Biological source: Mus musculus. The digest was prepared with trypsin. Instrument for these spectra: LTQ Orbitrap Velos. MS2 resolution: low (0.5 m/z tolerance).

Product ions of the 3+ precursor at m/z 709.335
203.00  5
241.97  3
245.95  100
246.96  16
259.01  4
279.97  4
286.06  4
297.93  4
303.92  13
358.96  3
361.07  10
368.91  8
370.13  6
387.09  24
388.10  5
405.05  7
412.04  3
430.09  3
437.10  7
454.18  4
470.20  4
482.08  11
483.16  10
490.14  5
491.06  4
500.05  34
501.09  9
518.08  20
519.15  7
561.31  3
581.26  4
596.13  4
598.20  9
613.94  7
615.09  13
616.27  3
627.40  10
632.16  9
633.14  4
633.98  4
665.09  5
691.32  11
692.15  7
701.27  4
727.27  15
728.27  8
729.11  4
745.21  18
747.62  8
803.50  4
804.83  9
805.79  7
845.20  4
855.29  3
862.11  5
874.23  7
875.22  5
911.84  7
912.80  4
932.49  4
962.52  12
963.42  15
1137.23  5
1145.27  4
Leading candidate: AMTTLNIQYGDSARQDDAR
Chance of being right: 99%
Close rivals: none
Molecular formula: C86H140N28O33S
Calculated monoisotopic mass: 2124.9858 Da
Matched intensity: 63%
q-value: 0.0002
Protein match: Guanine nucleotide-binding protein G(t) subunit alpha-1 (Gnat1, P20612)
Position in protein: 83-101
Observed mass: 2124.983 Da
Residues the ladder does not order: A1-M2, Y9-D16, A18-R19
Identified fragments: {"b(2)": 203.00, "y(2)": 245.95, "b(3)-H2O": 286.06, "b(3)": 303.92, "y(3)": 361.07, "b(4)-H2O": 387.09, "b(4)-H2O iso1": 388.10, "b(4)": 405.05, "a(5)": 490.14, "b(5)-H2O": 500.05, "b(5)-H2O iso1": 501.09, "b(5)": 518.08, "b(5) iso1": 519.15, "b(6)-NH3": 615.09, "b(6)-NH3 iso1": 616.27, "y(11)++": 627.40, "b(6)": 632.16, "b(6) iso1": 633.14, "y(12)++": 691.32, "b(7)-H2O": 727.27, "b(7)": 745.21, "y(13)++": 747.62, "y(14)++": 804.83, "b(8)-H2O": 855.29, "y(16)++": 911.84, "y(17)++": 962.52}